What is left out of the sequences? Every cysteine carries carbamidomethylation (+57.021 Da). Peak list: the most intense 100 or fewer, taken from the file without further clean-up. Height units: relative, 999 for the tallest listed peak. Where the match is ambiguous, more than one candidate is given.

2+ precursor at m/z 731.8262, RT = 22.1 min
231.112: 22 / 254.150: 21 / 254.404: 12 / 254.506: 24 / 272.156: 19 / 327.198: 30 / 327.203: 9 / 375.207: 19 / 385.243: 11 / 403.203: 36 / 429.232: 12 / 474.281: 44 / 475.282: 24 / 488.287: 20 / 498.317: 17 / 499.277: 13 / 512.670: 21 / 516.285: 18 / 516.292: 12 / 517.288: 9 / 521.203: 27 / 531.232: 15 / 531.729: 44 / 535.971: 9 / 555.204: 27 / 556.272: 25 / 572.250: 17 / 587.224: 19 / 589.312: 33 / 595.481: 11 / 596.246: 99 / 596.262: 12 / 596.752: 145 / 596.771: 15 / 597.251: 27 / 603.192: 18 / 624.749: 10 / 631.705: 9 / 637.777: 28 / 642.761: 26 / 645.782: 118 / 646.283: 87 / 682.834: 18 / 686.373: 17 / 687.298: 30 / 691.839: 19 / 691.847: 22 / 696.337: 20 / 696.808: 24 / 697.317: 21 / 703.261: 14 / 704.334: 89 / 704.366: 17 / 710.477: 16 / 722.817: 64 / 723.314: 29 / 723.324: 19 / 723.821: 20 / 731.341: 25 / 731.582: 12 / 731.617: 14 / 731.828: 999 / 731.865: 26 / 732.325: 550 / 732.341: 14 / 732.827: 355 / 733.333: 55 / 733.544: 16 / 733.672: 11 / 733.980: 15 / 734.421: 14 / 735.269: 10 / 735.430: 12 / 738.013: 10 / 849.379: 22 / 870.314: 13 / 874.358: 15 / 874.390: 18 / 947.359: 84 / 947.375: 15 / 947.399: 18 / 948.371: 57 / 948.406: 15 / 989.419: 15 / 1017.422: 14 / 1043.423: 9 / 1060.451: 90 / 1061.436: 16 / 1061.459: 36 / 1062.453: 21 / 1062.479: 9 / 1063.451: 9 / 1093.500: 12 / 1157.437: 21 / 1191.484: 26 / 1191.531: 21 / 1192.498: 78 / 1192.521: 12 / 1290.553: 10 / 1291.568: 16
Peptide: ATVMLY(ph)DDGNKR, confident
Mass error: +3.8 ppm
Share of listed intensity explained: 73%
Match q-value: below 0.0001
Neutral mass: 1461.638 Da
Fragment ions: b3-H2O 254.150 | b3 272.156 | a4 375.207 | b4 403.203 | y4 474.281 | y4 iso1 475.282 | b5 516.285 | b5 iso1 517.288 | y5 589.312 | y9^2 596.246 | y9^2 iso1 596.752 | y9^2 iso2 597.251 | internal MLY(ph)D 603.192 | y10^2 645.782 | y10^2 iso1 646.283 | prec-H3PO4^2 682.834 | y6-NH3 687.298 | y6 704.334 | prec-H2O^2 722.817 | prec-H2O^2 iso1 723.314 | prec-H2O^2 iso1 723.324 | prec-H2O^2 iso2 723.821 | prec^2 731.828 | prec^2 iso1 732.325 | prec^2 iso2 732.827 | prec^2 iso3 733.333 | b7 874.358 | y7 947.359 | y8-NH3 1043.423 | y8 1060.451 | y8 iso1 1061.459 | y8 iso2 1062.453 | y8 iso3 1063.451 | y9 1191.484 | y10 1290.553 | y10 iso1 1291.568

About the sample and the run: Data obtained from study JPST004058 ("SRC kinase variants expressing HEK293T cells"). organism=Homo sapiens. Sample details: strain: HEK293T; material: cell lysate; extract: TiO2 phosphopeptide enrichment. Proteolysis was carried out with trypsin.